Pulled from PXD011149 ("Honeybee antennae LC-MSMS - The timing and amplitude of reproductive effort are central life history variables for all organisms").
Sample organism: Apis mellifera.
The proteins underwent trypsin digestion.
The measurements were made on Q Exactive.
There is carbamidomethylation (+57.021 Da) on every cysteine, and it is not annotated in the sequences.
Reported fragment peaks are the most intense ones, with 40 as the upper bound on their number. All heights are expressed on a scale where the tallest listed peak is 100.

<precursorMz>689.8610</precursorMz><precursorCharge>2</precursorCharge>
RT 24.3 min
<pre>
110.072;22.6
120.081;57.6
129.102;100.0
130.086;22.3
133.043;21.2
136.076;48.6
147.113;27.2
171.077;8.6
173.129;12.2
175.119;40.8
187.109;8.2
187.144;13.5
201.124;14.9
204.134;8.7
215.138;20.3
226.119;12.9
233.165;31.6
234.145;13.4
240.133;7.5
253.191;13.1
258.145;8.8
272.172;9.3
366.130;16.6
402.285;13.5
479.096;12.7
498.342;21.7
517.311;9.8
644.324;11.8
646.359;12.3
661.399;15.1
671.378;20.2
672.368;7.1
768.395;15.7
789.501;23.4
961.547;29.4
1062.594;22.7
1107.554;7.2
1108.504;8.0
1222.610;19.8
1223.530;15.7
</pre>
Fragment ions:
- y1 +R, 175.119
- y4 +PII, 498.342
- y5 +Y, 661.399
- y6 +K, 789.501
- y8 +GD, 961.547
- y9 +T, 1062.594
- y10 +C, 1222.610
- a2, 129.102
- imm(C(cam)), 133.043
- imm(Y), 136.076
Rank 1: GVCTGDKYPIIR (near certain)
PTMs: only the fixed ones | Chemical formula: C60H99N17O18S | Theoretical neutral mass: 1377.7075 Da | Matched intensity: 43% | Backbone bonds with an ion: 7 of 11 | From protein: Chitinase-like protein EN03 isoform X1 (LOC413324, A0A7M7IRR6) | Position in protein: 427-438 | Protein's organism: Apis mellifera | Observed mass: 1377.707 Da | Residues the ladder does not order: G1-V2, G5-D6, P9-I11